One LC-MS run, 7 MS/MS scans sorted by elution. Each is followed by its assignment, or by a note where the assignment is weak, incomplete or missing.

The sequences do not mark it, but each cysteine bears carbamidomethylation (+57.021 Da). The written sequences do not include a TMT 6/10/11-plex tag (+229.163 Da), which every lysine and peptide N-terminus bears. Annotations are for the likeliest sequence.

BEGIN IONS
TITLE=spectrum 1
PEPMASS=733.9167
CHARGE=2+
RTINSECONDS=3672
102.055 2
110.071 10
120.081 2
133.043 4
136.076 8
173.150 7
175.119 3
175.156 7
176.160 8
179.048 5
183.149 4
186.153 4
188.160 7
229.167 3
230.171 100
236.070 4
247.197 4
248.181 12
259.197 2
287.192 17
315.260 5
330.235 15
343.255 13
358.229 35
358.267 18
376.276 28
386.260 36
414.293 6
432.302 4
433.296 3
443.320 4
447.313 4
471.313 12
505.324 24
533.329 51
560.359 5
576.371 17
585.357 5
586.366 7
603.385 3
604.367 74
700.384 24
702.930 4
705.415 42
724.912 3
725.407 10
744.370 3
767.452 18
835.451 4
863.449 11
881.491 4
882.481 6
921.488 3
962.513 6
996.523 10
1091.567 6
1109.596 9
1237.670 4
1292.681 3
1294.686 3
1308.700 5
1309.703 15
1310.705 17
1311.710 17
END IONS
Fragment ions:
- y1, 376.276
- y2, 505.324
- y4, 767.452
- y5, 882.481
- y6, 996.523
- y7, 1109.596
- b1, 358.229
- b2, 471.313
- b3, 585.357
- b4, 700.384
- b5, 863.449
- b6, 962.513
- b7, 1091.567
- y1-H2O, 358.267
- a1, 330.235
- a2, 443.320
- a5, 835.451
- p-H2O++, 724.912
- p-NH3++, 725.407
- imm E, 102.055
- imm Y, 136.076
- intact tag, 230.171
Peptide call: QINN(deam)YVEK
Certainty: almost certain, 99%
Modified residues: deamidation on N4
Matched intensity: 45%
Cleavages seen: 7 of 7

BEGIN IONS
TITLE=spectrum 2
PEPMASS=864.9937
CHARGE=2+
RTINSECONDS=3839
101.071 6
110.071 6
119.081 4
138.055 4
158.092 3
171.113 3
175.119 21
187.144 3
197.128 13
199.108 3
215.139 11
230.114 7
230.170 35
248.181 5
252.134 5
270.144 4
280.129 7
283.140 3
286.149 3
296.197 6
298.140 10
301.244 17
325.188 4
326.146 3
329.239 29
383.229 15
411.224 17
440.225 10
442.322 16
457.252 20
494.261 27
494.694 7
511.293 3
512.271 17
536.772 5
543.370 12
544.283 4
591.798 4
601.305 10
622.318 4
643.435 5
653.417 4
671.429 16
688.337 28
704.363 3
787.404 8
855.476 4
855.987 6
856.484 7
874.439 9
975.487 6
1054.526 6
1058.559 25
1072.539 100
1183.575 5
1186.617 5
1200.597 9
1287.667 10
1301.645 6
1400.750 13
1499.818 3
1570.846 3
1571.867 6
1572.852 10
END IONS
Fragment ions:
- y1, 175.119
- y7, 704.363
- y11, 1058.559
- y12, 1186.617
- y13, 1287.667
- y14, 1400.750
- b1, 329.239
- b2, 442.322
- b3, 543.370
- b4, 671.429
- y1-NH3, 158.092
- y2-NH3, 286.149
- b4-H2O, 653.417
- a1, 301.244
- a4, 643.435
- p-H2O++, 855.987
- p-NH3++, 856.484
- imm Q, 101.071
- intact tag, 230.170
Peptide call: VLTQPASVSGSLGQR
Certainty: highly likely, 90%
Modified residues: only the fixed ones
Matched intensity: 35%
Cleavages seen: 6 of 14

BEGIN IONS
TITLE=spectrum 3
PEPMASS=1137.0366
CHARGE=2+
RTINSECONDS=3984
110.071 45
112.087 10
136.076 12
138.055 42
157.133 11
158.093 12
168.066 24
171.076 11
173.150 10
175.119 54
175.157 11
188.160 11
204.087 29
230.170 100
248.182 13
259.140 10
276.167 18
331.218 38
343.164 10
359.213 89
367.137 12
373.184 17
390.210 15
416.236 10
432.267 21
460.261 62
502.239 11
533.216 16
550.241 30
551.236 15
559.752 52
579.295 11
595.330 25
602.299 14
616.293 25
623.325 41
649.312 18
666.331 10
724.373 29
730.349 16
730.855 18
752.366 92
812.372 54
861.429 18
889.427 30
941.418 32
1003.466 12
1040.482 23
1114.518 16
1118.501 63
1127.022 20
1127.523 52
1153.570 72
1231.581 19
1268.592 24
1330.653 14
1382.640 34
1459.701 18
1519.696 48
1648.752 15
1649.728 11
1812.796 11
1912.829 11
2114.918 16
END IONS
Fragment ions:
- y1, 175.119
- y2, 276.167
- y3, 390.210
- y4, 550.241
- y5, 649.312
- y6, 812.372
- y7, 941.418
- y8, 1040.482
- y9, 1153.570
- y10, 1268.592
- y11, 1382.640
- y12, 1519.696
- y13, 1648.752
- b1, 359.213
- b2, 460.261
- b3, 623.325
- b4, 752.366
- b5, 889.427
- b6, 1003.466
- b7, 1118.501
- b8, 1231.581
- b8++, 616.293
- b9, 1330.653
- b10, 1459.701
- b10++, 730.349
- y1-NH3, 158.093
- y2-NH3, 259.140
- y3-NH3, 373.184
- y4-NH3, 533.216
- a1, 331.218
- a2, 432.267
- a3, 595.330
- a4, 724.373
- a5, 861.429
- p-H2O++, 1127.022
- p-NH3++, 1127.523
- internal NDL, 343.164
- internal HND, 367.137
- imm H, 110.071
- imm R-NH3, 112.087
- imm Y, 136.076
- intact tag, 230.170
- b10++ M+1, 730.855
Peptide call: ETYEHNDLVEYVCNTR selected as M+2
Certainty: almost certain, 99%
Modified residues: only the fixed ones
Matched intensity: 80%
Cleavages seen: 15 of 15

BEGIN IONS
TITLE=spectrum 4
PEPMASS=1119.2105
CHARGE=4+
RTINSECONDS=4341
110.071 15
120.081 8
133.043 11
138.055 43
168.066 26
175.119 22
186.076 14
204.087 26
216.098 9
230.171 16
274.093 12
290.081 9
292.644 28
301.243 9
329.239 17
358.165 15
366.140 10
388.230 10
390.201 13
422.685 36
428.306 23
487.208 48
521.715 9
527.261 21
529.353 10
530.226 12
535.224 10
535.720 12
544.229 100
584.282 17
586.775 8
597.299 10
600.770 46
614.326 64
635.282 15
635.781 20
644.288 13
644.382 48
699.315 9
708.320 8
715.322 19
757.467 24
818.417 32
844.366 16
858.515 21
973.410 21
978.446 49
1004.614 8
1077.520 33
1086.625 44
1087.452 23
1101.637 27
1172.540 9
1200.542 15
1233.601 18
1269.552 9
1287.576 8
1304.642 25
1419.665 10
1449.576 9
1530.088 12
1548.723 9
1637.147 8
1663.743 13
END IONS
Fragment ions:
- y1, 175.119
- y3, 388.230
- y5, 614.326
- y7, 818.417
- y8, 978.446
- y9, 1077.520
- y11, 1233.601
- y12, 1304.642
- y13, 1419.665
- y14, 1548.723
- y15, 1663.743
- b1, 390.201
- b2, 527.261
- b3, 584.282
- b3++, 292.644
- b4, 715.322
- b4++, 358.165
- b5, 844.366
- b5++, 422.685
- b6, 973.410
- b6++, 487.208
- b7, 1087.452
- b7++, 544.229
- b8, 1200.542
- b8++, 600.770
- b9, 1287.576
- b9++, 644.288
- b10++, 708.320
- y5-NH3, 597.299
- b7-H2O++, 535.224
- b7-NH3++, 535.720
- b9-H2O, 1269.552
- b9-H2O++, 635.282
- b10-H2O++, 699.315
- a8, 1172.540
- internal SQ, 216.098
- internal CE, 290.081
- imm H, 110.071
- imm F, 120.081
- imm C(cam), 133.043
- intact tag, 230.171
- b9-H2O++ M+1, 635.781
Peptide call: CHGMEENLSQCEEEDAFDCTHDEDAGVVCGFPENVR selected as M+2
Certainty: almost certain, 99%
Modified residues: only the fixed ones
Matched intensity: 68%
Cleavages seen: 21 of 35

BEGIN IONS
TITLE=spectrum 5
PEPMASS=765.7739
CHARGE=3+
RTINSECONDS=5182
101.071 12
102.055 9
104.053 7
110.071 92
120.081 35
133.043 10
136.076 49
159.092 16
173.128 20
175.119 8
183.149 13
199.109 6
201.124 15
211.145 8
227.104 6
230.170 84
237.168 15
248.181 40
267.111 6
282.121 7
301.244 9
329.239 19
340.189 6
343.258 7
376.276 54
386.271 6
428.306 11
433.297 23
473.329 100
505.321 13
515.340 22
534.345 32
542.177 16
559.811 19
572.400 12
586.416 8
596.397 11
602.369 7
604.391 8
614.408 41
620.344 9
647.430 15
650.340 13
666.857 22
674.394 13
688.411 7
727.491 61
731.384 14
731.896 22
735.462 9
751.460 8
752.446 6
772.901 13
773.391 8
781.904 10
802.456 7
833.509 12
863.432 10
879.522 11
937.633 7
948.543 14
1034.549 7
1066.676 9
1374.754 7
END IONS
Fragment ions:
- y1, 376.276
- y2, 433.297
- y3, 534.345
- y4, 647.430
- y5, 833.509
- y6, 948.543
- b1, 329.239
- b2, 428.306
- b3, 515.340
- b4, 614.408
- b5, 727.491
- b7, 937.633
- b8, 1066.676
- b10++, 674.394
- b4-H2O, 596.397
- a1, 301.244
- a4, 586.416
- internal LP-CO, 183.149
- internal LP, 211.145
- internal H(ox)Q, 282.121
- internal PIE, 340.189
- imm Q, 101.071
- imm E, 102.055
- imm H, 110.071
- imm W, 159.092
- intact tag, 230.170
Peptide call: VVSVLPIEH(ox)QDWLTGK
Certainty: about even, 60%
Alternatives: anything else, about even, 40%

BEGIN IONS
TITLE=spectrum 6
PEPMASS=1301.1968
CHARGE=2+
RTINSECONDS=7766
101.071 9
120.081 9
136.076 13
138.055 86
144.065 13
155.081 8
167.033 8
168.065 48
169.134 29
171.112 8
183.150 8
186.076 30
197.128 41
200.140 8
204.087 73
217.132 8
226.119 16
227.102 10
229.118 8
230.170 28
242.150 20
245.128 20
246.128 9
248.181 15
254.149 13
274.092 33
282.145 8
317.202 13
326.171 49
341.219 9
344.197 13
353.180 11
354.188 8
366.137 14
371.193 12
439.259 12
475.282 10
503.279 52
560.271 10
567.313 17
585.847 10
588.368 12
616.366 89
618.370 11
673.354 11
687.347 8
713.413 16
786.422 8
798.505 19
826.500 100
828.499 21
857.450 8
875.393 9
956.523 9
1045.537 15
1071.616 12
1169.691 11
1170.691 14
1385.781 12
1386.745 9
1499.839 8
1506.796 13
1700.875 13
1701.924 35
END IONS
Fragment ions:
- b1, 317.202
- b2, 503.279
- b3, 616.366
- b4, 713.413
- b5, 826.500
- b8, 1169.691
- b10, 1385.781
- a2, 475.282
- a3, 588.368
- a5, 798.505
- internal PVE, 326.171
- internal LQV, 341.219
- internal PFV, 344.197
- internal ELQ-H2O, 353.180
- internal ELQ, 371.193
- internal PFVSE, 560.271
- internal PVELQ, 567.313
- internal PFVSEL, 673.354
- imm Q, 101.071
- imm F, 120.081
- intact tag, 230.170
- b8 M+1, 1170.691
Peptide call: SWLPIPFVSELSDPVELQVAGS selected as M+2
Certainty: less likely, 30%
Alternatives: anything else, more likely than not, 70%

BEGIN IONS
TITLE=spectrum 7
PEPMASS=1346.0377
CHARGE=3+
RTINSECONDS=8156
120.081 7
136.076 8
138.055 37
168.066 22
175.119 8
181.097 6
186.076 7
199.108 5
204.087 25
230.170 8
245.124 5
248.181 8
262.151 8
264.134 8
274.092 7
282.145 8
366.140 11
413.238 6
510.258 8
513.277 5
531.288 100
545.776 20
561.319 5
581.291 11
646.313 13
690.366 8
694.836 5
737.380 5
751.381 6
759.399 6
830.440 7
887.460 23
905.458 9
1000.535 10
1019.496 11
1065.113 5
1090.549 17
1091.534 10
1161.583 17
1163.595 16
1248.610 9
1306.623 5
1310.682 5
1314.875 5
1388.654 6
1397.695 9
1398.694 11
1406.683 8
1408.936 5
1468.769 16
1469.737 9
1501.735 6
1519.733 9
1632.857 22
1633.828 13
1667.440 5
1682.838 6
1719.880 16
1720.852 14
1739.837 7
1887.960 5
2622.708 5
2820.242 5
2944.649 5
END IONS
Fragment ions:
- y1, 175.119
- y2, 262.151
- y5, 531.288
- y6, 646.313
- y7, 759.399
- y8, 830.440
- y9, 887.460
- y10, 1000.535
- y11, 1163.595
- y12, 1310.682
- y13, 1397.695
- y14, 1468.769
- b3, 561.319
- b4, 690.366
- b6, 905.458
- b7, 1019.496
- b8, 1090.549
- b9, 1161.583
- b10, 1248.610
- b12, 1406.683
- b13, 1519.733
- b14, 1632.857
- b15, 1719.880
- y2-NH3, 245.124
- y5-H2O, 513.277
- b12-H2O, 1388.654
- b13-H2O, 1501.735
- internal PT-H2O, 181.097
- internal PT, 199.108
- imm F, 120.081
- imm Y, 136.076
- intact tag, 230.170
- y13 M+1, 1398.694
Peptide call: MLSESQNAASGTILSP(ox)TTLFGTLASFYLGALDPTASR selected as M+2
Certainty: highly likely, 90%
Modified residues: oxidation on P16
Matched intensity: 59%
Cleavages seen: 23 of 36

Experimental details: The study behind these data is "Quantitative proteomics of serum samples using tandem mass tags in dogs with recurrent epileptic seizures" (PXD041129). The sample originates from Canis lupus. Serum proteomes of dogs were compared across four groups: healthy controls, idiopathic epilepsy with antiepileptic medication, idiopathic epilepsy without medication, and structural epilepsy. Samples were labeled with TMT six-plex and pooled with an internal standard. Conditions of this sample: material: serum. Protease used: trypsin. Mass spectrometer: Q Exactive.